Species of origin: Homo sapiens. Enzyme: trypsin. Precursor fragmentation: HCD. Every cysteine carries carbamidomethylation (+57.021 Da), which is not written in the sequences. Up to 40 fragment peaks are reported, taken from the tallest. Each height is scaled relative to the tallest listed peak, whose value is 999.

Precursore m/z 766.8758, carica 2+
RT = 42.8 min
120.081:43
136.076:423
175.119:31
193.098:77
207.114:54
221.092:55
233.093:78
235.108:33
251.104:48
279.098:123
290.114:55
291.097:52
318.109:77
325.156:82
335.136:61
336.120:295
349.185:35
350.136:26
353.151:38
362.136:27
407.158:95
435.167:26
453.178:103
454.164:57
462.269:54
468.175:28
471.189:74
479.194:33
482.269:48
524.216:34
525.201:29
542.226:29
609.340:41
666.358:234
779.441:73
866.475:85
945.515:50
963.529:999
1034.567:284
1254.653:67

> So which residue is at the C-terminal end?
R = arginine.

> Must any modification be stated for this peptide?
Yes, the peptide bears deamidation on N2.

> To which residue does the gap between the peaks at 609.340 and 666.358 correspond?
The step is 57.018; glycine (G) has residue mass 57.021 and matches it.

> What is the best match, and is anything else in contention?
YN[+0.9840]GYAPSIGFLSSR
Assignment confidence: confident
Other contenders: none in contention

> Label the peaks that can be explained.
y9 963.529
Y immonium 136.076
b3 336.120
y10 1034.567
y6 666.358
b2 279.098
int. N[+0.9840]GYA 407.158
y8 866.475
int. GY-28 193.098
b3-18 318.109
y7 779.441
y12 1254.653
int. GY 221.092
int. YA-28 207.114
y4 462.269
y9-18 945.515
y9^2+ 482.269
a2 251.104
F immonium 120.081
y5 609.340
y3 349.185
int. YA 235.108
y1 175.119